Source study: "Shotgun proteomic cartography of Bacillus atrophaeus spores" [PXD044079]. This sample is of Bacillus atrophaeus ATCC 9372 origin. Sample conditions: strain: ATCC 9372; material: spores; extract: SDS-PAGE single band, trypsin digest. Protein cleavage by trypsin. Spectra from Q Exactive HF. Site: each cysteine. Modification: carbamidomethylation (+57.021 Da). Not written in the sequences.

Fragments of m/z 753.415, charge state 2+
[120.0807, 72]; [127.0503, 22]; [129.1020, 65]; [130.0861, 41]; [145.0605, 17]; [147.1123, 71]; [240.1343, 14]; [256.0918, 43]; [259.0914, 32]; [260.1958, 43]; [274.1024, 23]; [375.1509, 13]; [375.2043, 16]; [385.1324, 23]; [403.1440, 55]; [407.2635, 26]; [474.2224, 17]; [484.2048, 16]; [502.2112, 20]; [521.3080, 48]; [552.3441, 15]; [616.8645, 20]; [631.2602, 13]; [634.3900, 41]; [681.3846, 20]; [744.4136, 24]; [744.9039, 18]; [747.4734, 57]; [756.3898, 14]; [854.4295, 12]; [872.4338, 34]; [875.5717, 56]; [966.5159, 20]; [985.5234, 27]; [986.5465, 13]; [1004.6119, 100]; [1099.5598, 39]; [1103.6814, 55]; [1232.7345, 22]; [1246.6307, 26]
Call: GSEEVEKLINFLK
Match confidence: 99%
Mods: none; Intensity explained: 92%; Bonds covered: 11 of 12; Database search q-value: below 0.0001; Protein: Isocitrate dehydrogenase [NADP] (BATR1942_12350, A0ABM5M049); Residues: 159-171; Measured neutral mass: 1504.815 Da; Order not fixed by the main ion series: G1-S2
Labelled peaks: {"y1": 147.11, "y2": 260.20, "y3": 407.26, "y4": 521.31, "y5": 634.39, "y6": 747.47, "y7": 875.57, "y8": 1004.61, "y9": 1103.68, "y9 2+": 552.34, "y10 2+": 616.86, "y11 2+": 681.38, "b2": 145.06, "b3": 274.10, "b4": 403.14, "b5": 502.21, "b6": 631.26, "b8": 872.43, "b9": 985.52, "b10": 1099.56, "b11": 1246.63, "y1-H2O": 129.10, "y1-NH3": 130.09, "b2-H2O": 127.05, "b3-H2O": 256.09, "b4-H2O": 385.13, "b5-H2O": 484.20, "b8-H2O": 854.43, "a4": 375.15, "precursor-H2O 2+": 744.41, "precursor-NH3 2+": 744.90, "internal-EE": 259.09, "internal-INF": 375.20, "imm F": 120.08}